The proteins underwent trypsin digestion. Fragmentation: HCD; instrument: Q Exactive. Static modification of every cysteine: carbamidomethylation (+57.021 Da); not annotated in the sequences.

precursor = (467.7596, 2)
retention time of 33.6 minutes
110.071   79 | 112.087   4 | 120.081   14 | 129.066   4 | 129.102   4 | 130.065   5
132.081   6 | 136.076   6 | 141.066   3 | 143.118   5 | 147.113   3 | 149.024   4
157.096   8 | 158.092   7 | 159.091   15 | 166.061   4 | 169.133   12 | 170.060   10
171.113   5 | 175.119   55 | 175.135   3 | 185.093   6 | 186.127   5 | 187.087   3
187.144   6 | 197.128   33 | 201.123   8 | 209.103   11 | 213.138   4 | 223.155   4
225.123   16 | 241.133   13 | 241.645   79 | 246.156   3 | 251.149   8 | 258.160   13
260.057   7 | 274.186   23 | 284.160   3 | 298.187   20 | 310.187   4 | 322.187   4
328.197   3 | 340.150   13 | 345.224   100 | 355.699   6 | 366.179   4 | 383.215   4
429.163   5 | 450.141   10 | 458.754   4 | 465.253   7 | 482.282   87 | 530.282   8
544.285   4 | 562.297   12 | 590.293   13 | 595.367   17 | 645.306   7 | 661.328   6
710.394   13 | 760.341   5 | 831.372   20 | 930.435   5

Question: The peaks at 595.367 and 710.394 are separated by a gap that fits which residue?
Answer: The match is aspartate (D): gap 115.027, residue mass 115.027.

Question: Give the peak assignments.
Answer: y1 (175.119), y2 (274.186), y3 (345.224), y4 (482.282), y4++ (241.645), y5 (595.367), y5++ (298.187), y6 (710.394), y6++ (355.699), b2 (225.123), b3 (340.150), b5 (590.293), b6 (661.328), y1-NH3 (158.092), y3-NH3 (328.197), y4-NH3 (465.253), a2 (197.128), a5 (562.297), precursor-H2O++ (458.754), internal-AV-CO (143.118), internal-AV (171.113), internal-HA (209.103), internal-LH-CO (223.155), internal-LH (251.149), internal-LHA (322.187), internal-DLH (366.179), immonium H (110.071), immonium R-NH3 (112.087)

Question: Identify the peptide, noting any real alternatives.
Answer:
1. [Gln->pyro-Glu]-QLDLHAVR, probability 99%

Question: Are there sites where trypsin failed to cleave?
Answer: Missed sites: 0.

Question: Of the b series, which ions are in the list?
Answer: b2, b3, b5 and b6.

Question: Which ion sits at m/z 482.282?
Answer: The identity of the m/z 482.282 peak is y4: the last 4 residues (HAVR), charge 1+.

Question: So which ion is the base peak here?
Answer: Assignment for m/z 345.224: y3, i.e. the last 3 residues (AVR), charge 1+.